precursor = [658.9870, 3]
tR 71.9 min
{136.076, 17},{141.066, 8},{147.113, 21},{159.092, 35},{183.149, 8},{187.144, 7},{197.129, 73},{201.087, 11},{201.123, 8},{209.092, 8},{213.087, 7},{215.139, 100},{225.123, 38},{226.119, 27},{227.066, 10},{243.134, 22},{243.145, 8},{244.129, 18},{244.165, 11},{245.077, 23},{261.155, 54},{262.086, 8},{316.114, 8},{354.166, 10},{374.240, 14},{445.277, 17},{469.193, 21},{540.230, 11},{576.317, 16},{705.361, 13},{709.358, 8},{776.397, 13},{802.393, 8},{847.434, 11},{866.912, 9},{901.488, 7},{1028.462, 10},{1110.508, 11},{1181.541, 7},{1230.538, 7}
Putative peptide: ELEDAVDRAEAAEMALNK - confident, 99%
Molecular formula: C81H135N23O32S | Calculated mass: 1973.9364 Da | Share of listed intensity explained: 67% | Bond coverage: 11 of 17 | Neutral mass: 1973.939 Da | Residues whose order the peaks leave open: E1-L2, D4-A5, V6-E10
Peaks accounted for:
ion	m/z
y1	147.113
internal AE	201.087
a2	215.139
b2-H2O	225.123
internal ED-H2O	227.066
b2	243.134
y2-H2O	243.145
y2-NH3	244.129
internal ED	245.077
y2	261.155
internal EDA	316.114
b3-H2O	354.166
y3	374.240
y4	445.277
b4-H2O	469.193
b5-H2O	540.230
y5	576.317
y6	705.361
y13^2	709.358
y7	776.397
y15^2	802.393
y8	847.434
y16^2	866.912
b10-H2O	1110.508
b11-H2O	1181.541

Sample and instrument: Enzyme: trypsin. Data acquired on Q Exactive.